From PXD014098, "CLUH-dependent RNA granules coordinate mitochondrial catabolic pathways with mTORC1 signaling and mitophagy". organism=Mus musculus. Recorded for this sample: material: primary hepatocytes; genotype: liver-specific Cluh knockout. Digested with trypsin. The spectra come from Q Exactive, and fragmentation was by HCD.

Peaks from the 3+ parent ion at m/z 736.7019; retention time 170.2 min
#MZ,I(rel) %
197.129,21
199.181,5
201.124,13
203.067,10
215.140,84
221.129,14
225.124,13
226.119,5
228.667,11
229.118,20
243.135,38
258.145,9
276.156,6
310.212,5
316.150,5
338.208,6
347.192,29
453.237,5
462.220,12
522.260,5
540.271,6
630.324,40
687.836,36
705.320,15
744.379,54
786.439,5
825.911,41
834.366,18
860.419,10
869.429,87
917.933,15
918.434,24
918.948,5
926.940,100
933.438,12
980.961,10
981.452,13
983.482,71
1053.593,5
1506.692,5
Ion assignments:
  276.156 y2
  347.192 y3
  462.220 y4
  705.320 y6
  834.366 y7
  933.438 y8
  630.324 y11^2
  687.836 y12^2
  744.379 y13^2
  825.911 y14^2
  869.429 y15^2
  926.940 y16^2
  983.482 y17^2
  243.135 b2
  258.145 y2-18
  860.419 y15-18^2
  917.933 y16-18^2
  918.434 y16-17^2
  225.124 b2-18
  338.208 b3-18
  453.237 b4-18
  540.271 b5-18
  215.140 a2
  201.124 int. LD-28
  203.067 int. DS
  229.118 int. LD
  316.150 int. LDS
Putative IDs: {"ELLDSYIDGRIVEGWDAEK": "confident, 99%"}
Chemical formula: C98H150N24O34; Calculated mass: 2207.0746 Da; Precursor error: +4.2 ppm; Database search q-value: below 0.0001; Source protein: Prothrombin (F2, P19221); Taxon: Mus musculus; Observed mass: 2207.084 Da